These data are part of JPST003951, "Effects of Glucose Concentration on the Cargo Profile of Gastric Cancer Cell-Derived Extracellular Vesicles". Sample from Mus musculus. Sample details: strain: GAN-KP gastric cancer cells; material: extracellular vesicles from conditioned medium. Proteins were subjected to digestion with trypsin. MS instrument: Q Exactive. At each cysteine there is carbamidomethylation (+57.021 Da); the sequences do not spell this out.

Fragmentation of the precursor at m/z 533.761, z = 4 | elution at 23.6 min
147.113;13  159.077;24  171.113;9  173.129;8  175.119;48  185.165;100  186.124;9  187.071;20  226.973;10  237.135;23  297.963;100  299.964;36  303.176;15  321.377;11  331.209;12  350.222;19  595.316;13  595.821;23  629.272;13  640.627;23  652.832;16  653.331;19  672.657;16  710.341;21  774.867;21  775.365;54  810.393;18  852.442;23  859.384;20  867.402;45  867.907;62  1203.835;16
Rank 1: VIGENAEDDRKECWVVGR [99%]
Modifications: only the fixed ones; Elemental formula: C89H142N28O31S; Calculated monoisotopic mass: 2131.0117 Da; Share of listed intensity explained: 46%; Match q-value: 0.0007; Protein match: Valine--tRNA ligase, mitochondrial (Vars2, Q3U2A8); Location: 538-555; Organism: Mus musculus; Observed mass: 2131.015 Da; Stretches of unproven order: V1-I2, G3-E4, R10-V15, V16-G17
Matched peaks: y1 (175.119), y3 (331.209), y9(2+) (595.316), y10(2+) (652.832), y11(2+) (710.341), y12(2+) (774.867), y13(2+) (810.393), y14(2+) (867.402), y16(3+) (640.627), a2 (185.165), y10(2+) iso1 (653.331), y14(2+) iso1 (867.907)